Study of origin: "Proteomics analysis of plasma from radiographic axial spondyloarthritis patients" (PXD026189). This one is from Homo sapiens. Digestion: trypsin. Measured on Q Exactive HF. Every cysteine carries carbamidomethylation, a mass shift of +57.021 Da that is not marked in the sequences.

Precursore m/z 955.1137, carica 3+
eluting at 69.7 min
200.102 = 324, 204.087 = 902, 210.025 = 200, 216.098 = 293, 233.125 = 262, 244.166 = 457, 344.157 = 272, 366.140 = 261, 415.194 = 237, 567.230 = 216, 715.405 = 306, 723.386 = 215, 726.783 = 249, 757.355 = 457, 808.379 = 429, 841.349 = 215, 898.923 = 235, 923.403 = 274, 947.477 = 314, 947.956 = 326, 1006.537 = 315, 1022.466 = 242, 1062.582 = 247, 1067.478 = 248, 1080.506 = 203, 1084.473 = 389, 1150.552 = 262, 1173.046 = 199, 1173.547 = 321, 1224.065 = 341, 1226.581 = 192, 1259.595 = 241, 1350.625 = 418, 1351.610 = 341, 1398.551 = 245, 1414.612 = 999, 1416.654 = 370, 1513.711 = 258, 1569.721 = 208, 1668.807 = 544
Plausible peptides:
* SGAQATWTELPWPHEKVDGALCMEK, carrying a sodium ion in place of a proton (+21.982 Da) at an undetermined site 40%
Precursor neutral mass: 2862.319 Da
Annotated peaks: 216.098 b3 | 344.157 b4 | 415.194 b5 | 567.230 y4 | 757.355 y13++ | 808.379 y7 | 898.923 y15++ | 923.403 y8 | 1022.466 y9 | 1067.478 b10 | 1150.552 y10 | 1350.625 b12 | 1351.610 y23-NH3++ | 1416.654 y12 | 1513.711 y13